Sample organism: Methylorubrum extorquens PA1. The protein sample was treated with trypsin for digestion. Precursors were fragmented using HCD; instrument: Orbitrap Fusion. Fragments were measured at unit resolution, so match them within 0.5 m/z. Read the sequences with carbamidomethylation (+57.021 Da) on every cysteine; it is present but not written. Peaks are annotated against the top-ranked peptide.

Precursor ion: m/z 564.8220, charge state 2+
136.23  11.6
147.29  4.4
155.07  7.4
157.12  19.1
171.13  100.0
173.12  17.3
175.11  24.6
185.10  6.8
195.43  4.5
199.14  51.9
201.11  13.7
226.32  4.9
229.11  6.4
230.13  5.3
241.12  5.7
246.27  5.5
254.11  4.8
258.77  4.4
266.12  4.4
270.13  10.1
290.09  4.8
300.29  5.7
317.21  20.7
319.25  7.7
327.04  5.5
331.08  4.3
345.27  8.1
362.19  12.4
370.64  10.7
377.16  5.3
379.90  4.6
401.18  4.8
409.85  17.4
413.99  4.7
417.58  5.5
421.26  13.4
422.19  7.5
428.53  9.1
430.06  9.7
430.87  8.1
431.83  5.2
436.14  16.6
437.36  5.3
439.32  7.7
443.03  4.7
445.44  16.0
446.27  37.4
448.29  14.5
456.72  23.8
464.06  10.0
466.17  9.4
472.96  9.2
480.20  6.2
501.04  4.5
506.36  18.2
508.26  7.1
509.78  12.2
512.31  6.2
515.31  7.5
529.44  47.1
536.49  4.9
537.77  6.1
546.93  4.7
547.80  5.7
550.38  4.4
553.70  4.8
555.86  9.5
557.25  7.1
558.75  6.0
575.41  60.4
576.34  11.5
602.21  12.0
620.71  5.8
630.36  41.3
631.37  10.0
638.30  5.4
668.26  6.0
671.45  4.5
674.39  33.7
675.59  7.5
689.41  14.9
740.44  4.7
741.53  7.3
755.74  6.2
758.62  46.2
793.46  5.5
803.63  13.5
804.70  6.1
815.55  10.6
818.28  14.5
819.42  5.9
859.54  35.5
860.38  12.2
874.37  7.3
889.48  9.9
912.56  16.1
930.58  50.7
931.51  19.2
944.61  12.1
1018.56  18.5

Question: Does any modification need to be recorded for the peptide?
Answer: Modifications to report: none.

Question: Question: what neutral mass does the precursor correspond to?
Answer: 1127.629 Da, calculated as (m/z − 1.00728) × 2.

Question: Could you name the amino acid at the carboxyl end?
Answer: Arginine, written R.

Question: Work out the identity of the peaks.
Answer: 157.12 -> y1-H2O, 171.13 -> a2, 175.11 -> y1, 199.14 -> b2, 270.13 -> b3, 345.27 -> y3, 466.17 -> y9++, 512.31 -> y5-NH3, 529.44 -> y5, 555.86 -> prec-H2O++, 630.36 -> y6, 631.37 -> y6 iso1, 740.44 -> y7-H2O, 741.53 -> y7-NH3, 758.62 -> y7, 859.54 -> y8, 860.38 -> y8 iso1, 912.56 -> y9-H2O, 930.58 -> y9, 931.51 -> y9 iso1

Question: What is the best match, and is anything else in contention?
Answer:
- VVATQTPSGLR, probability 99%